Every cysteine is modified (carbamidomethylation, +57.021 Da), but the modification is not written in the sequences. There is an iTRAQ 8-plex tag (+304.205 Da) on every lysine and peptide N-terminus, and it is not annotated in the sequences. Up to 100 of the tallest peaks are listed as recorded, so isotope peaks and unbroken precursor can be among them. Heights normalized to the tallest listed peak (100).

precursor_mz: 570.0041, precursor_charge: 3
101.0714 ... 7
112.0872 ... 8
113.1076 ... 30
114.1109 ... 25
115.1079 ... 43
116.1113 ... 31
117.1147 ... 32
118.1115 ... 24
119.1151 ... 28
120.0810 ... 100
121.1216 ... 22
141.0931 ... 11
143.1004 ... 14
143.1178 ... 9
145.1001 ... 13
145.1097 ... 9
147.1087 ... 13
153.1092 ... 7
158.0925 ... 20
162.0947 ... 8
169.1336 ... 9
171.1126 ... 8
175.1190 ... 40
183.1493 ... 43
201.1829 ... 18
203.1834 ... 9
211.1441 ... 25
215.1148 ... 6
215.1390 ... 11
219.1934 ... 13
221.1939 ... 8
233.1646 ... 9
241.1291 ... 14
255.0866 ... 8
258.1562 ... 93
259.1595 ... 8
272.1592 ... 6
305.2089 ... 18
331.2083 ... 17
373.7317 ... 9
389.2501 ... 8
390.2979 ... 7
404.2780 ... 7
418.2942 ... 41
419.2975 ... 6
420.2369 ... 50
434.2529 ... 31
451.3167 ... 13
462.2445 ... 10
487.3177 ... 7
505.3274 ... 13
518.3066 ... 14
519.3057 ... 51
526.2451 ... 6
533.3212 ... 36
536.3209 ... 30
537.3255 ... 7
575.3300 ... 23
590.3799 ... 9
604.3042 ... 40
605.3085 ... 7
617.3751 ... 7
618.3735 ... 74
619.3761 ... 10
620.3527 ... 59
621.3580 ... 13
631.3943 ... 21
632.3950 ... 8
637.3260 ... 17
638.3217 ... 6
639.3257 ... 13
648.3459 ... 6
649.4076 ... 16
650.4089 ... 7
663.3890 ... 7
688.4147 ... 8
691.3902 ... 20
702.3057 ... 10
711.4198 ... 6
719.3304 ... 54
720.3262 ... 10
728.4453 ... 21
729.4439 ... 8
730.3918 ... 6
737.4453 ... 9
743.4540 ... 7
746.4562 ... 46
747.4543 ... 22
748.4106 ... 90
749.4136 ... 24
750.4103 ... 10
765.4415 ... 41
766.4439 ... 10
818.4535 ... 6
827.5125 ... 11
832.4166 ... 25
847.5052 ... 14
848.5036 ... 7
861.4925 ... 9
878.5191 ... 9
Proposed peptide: LSDAGITPLFLTR (0.99)
Monoisotopic mass: 1706.9874 Da
Explained intensity: 48%
Protein: Collagen alpha-3(VI) chain (COL6A3, P12111)
Protein positions: 2533-2545
Protein's organism: Homo sapiens
Precursor neutral mass: 1706.990 Da
Order taken from the database: L11-T12
Annotated peaks:
112.09: R-NH3 immonium
113.11: tag reporter
114.11: tag reporter
115.11: tag reporter
116.11: tag reporter
117.11: tag reporter
118.11: tag reporter
119.12: tag reporter
121.12: tag reporter
158.09: y1-NH3
175.12: y1
258.16: y2-H2O
259.16: y2-H2O isotope
272.16: internal GIT
373.73: y6++
389.25: y3
390.30: a1
418.29: b1
419.30: b1 isotope
487.32: b2-H2O
505.33: b2
518.31: y4-H2O
536.32: y4
537.33: y4 isotope
620.35: b3
621.36: b3 isotope
631.39: y5-H2O
632.40: y5-H2O isotope
649.41: y5
650.41: y5 isotope
691.39: b4
728.45: y6-H2O
729.44: y6-H2O isotope
730.39: b5-H2O
746.46: y6
747.45: y6 isotope
748.41: b5
749.41: b5 isotope
750.41: b5 2nd isotope
847.51: y7
848.50: y7 isotope
861.49: b6

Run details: In terms of species, the sample is from Homo sapiens. The protein sample was treated with trypsin for digestion. Data were collected on Q Exactive.